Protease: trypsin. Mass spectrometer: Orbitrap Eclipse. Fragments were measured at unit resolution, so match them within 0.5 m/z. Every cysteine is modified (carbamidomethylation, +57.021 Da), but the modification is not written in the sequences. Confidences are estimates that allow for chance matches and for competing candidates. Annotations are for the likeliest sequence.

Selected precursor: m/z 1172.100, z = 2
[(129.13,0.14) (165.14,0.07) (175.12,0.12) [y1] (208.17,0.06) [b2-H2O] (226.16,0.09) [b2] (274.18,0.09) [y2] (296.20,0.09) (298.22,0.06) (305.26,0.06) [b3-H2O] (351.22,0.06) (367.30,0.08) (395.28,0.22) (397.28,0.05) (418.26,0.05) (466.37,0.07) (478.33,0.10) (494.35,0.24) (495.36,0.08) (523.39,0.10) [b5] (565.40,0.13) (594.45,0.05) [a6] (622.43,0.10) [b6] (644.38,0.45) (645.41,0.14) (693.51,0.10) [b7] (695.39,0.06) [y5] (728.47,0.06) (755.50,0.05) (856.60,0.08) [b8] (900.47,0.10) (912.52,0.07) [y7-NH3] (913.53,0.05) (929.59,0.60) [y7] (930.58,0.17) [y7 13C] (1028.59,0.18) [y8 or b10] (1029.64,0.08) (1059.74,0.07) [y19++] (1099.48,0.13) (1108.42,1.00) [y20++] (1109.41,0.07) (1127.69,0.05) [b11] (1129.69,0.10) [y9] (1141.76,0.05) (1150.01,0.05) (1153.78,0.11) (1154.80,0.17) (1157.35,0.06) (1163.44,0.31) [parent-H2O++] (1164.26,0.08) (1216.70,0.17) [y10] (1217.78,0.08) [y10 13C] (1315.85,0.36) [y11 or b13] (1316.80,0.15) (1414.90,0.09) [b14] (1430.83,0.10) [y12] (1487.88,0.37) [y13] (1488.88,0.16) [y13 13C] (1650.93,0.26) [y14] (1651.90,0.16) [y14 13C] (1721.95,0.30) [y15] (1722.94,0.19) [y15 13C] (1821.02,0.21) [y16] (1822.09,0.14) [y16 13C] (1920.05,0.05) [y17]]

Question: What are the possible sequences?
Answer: KPPTVVAYGDVSTVPHYEEVR (confident, 99%)

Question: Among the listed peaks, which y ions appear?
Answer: y1, y2, y5, y7, y9, y10, y12, y13, y14, y15, y16, y17, y19 and y20.

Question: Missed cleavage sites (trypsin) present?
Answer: The peptide contains none.

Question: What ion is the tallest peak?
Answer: The peak at m/z 1108.42 is the ion y20++, which here means the last 20 residues (PPTVVAYGDVSTVPHYEEVR), charge 2+.